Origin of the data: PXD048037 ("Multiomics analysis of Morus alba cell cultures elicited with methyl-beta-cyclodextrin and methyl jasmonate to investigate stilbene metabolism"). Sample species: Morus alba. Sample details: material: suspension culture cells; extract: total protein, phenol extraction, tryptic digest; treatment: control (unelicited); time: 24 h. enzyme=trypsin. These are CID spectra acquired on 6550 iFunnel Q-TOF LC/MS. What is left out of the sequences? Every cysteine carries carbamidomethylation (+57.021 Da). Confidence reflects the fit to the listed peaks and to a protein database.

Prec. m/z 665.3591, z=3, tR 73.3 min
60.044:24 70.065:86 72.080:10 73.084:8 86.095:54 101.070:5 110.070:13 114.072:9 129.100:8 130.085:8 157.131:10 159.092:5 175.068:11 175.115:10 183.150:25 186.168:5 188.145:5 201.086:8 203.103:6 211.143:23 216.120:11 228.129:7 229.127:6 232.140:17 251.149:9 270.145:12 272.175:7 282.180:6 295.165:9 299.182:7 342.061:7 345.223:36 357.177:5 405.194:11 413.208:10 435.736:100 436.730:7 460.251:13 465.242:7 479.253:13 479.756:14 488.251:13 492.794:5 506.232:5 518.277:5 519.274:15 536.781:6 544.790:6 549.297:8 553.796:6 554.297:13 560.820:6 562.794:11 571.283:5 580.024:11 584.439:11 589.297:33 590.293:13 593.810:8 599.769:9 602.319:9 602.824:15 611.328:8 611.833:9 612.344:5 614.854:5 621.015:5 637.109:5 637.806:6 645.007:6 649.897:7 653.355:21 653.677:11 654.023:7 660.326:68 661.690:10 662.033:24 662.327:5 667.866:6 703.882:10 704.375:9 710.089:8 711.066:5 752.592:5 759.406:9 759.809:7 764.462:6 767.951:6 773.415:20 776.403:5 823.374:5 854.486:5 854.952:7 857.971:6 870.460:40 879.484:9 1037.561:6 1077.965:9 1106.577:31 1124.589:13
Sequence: SSLLLHIDGTSPIAEDIGR (very strong)
Intensity explained: 57%
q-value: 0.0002
Source protein: mitochondrial processing peptidase (L484_021009, W9QID6)
Position in protein: 451-469
Precursor neutral mass: 1993.055 Da
Residues whose order the peaks leave open: S1-I7, G9-T10, G18-R19
What each peak is:
m/z 232.14: y2
m/z 345.22: y3
m/z 460.25: y4
m/z 589.30: y5
m/z 660.33: y6
m/z 773.42: y7
m/z 870.46: y8
m/z 435.74: y8^2
m/z 479.25: y9^2
m/z 764.46: b7
m/z 879.48: b8
m/z 1037.56: b10
m/z 1124.59: b11
m/z 562.79: b11^2
m/z 611.33: b12^2
m/z 667.87: b13^2
m/z 571.28: y5-H2O
m/z 270.15: b3-H2O
m/z 1106.58: b11-H2O
m/z 553.80: b11-H2O^2
m/z 602.32: b12-H2O^2
m/z 60.04: a1
m/z 183.15: internal PI-CO
m/z 201.09: internal AE
m/z 211.14: internal PI
m/z 251.15: internal LH
m/z 282.18: internal PIA
m/z 70.07: P immonium
m/z 86.10: L/I immonium
m/z 110.07: H immonium
m/z 479.76: y9^2 M+1
m/z 611.83: b12^2 M+1